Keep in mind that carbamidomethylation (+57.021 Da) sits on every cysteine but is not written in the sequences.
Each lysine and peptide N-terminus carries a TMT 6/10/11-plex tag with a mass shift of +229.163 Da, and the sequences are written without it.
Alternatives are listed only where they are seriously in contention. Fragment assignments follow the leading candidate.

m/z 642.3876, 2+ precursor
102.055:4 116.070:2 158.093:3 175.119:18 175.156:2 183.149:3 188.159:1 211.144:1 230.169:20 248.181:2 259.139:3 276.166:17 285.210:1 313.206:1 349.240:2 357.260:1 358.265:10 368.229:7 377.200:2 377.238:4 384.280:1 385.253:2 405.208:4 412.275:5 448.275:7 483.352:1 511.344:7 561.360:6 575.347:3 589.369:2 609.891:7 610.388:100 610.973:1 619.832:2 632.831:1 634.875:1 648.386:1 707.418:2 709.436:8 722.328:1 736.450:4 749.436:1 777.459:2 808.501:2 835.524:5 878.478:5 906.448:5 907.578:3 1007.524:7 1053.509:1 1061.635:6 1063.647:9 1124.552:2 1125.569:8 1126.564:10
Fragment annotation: y1 = 175.119 | y3 = 385.253 | y7 = 709.436 | y8 = 808.501 | y9 = 907.578 | b1 = 377.200 | b3 = 575.347 | y1-17 = 158.093 | y3-17 = 368.229 | b2-64 = 412.275 | b3-64 = 511.344 | b6-64 = 736.450 | b7-64 = 835.524 | a2 = 448.275 | prec-64^2 = 610.388 | cleaved tag = 230.169
Leading candidate: M[+15.9949]VVPAGVPIR
Probability correct: 0.99
Theoretical neutral mass: 1282.7634 Da | Cleavages seen: 5 of 9 | Observed mass: 1282.761 Da | Order taken from the database: P4-V7, P8-I9
Looks chimeric with: FAISTEETR (2+, m/z 641.84): y2 = 276.166 | y3 = 405.208 | b3 = 561.360 | b4 = 648.386 | y6 = 722.328 | b5 = 749.436 | b6 = 878.478 | y8 = 906.448 | b7 = 1007.524

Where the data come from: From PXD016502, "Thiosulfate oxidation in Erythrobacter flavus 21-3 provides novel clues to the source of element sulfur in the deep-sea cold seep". Organism(s): Qipengyuania flava. The sample: strain: 21-3; genome: CP032228; material: cells; genotype: wild type; medium: 2216E marine broth in artificial seawater. enzyme=trypsin. Which instrument and fragmentation? Q Exactive Plus and HCD.